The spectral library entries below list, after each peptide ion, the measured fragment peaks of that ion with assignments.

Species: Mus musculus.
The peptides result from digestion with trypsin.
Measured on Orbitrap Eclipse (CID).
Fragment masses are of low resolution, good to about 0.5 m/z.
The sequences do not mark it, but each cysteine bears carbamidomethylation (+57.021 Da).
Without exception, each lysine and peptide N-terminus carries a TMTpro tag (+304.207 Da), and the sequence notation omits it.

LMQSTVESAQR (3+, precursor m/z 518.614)
175.27 3
303.27 4
314.84 3
336.33 10 y6-H2O(2+)
337.16 7
339.44 8
345.48 5
374.28 5
382.74 6
387.60 10
388.55 6
395.69 7
402.93 4
417.39 3
418.33 4 b1
419.25 15
420.20 4
421.07 3
424.45 25 b5-H2O(2+)
433.16 7
438.93 6
443.49 3
444.92 4
446.49 4
451.35 7
454.36 3
461.09 27 y4
462.18 4 y4 iso1
472.16 4
473.81 47 b6-H2O(2+)
474.57 16
475.74 5
480.67 4
482.80 22 b6(2+)
485.80 4
488.27 10
489.18 6
490.10 7
496.27 10
497.00 3
497.60 4
499.14 7
501.23 6
502.66 5
503.57 12 y9(2+)
506.78 100
507.83 12
508.76 4
509.64 17
510.37 8
512.03 4
512.86 9 p-H2O(3+)
538.85 3
541.51 8
546.69 5
547.43 21 b7(2+)
548.56 12
549.39 3
560.40 4
562.60 3
573.16 7
579.89 6
590.42 37 y5
591.43 11 y5 iso1
602.55 3
603.58 4
604.69 3
608.62 5
609.49 4
615.76 4
617.44 9 b9-H2O(2+)
618.26 3
632.59 3
636.74 8
639.48 9
648.19 6
649.28 3
677.43 6 b3
689.29 16 y6
690.43 12
697.40 5
698.83 4
699.87 4
746.39 3
763.63 3
764.24 3
766.32 3
772.42 3
790.42 9 y7
841.03 3
862.00 5
865.39 6 b5
874.18 3
875.91 6
877.49 5
878.58 12
879.60 6
880.23 6
880.85 4
881.65 12
Estimated confidence: almost certain, 99%

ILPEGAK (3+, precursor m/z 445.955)
199.18 2
227.16 6
244.27 1
281.49 18
290.17 35 y3(2+)
290.92 4
305.07 1
314.89 10 b3(2+)
322.37 2
337.35 1
339.29 2
355.16 23 y4(2+)
356.10 2
359.00 1
365.31 4
378.09 1
379.33 25 b4(2+)
385.84 2
387.78 6
388.40 2
394.39 24 y5-H2O(2+)
395.07 12
403.38 74 y5(2+)
418.28 4 b1
419.83 1
423.06 1
428.13 1
429.42 2
431.12 2
434.28 5
435.05 3
437.44 3
439.94 5
450.59 2
451.38 21 y1
452.45 5 y1 iso1
459.97 2
461.18 1
465.89 1
511.56 1
530.30 5
531.52 100 b2
546.32 1
562.23 2
578.26 1
579.51 21 y3
604.36 1
708.40 3 y4
717.30 1
756.33 2
757.45 23 b4
758.53 6 b4 iso1
Estimated confidence: almost certain, 98%

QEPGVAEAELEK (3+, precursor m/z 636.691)
243.29 4
323.35 4
330.29 3
388.26 6
394.26 4
401.52 5
420.09 3
433.31 6
437.26 3
451.37 100 y1
452.35 17 y1 iso1
453.70 6
490.33 4
494.49 4
504.09 3
508.60 16 b7(2+)
510.21 3
530.06 3
540.89 4
543.83 29 b8(2+)
545.12 3
546.54 4
547.79 4
550.19 3
559.89 3
561.55 4
562.37 17 b2
563.38 6
571.54 3
579.42 7
580.42 63 y2
581.39 15 y2 iso1
585.68 3
587.47 5
599.77 3
600.86 3
601.71 4
603.66 3
604.29 4
605.79 7
607.60 4
608.64 100 b9(2+)
609.63 9
611.24 3
613.78 3
614.65 4
616.20 7
619.31 16
621.84 5
623.52 6
625.03 4
626.02 10
627.93 5
642.10 3
643.26 3
646.04 4
654.25 7
660.86 4
664.81 48 b10(2+)
665.51 39
666.49 13
670.22 4
674.30 3
679.92 3
682.93 5
687.30 6
690.88 4
693.37 16 y3
694.39 12
716.57 3
729.74 72 b11(2+)
731.04 4
732.57 5
746.16 3
751.49 4
752.94 4
755.96 3
764.27 3
768.37 3
788.56 3
795.73 3
796.71 8
815.37 10 b5
821.37 4
822.75 4
823.93 3
868.32 6
876.77 3
877.61 4
886.31 7
887.68 3
896.49 4
897.48 4
911.32 4
1015.50 8 b7
1086.97 5
1112.37 3
1115.43 4
1116.72 4
1118.73 4
Estimated confidence: almost certain, 99%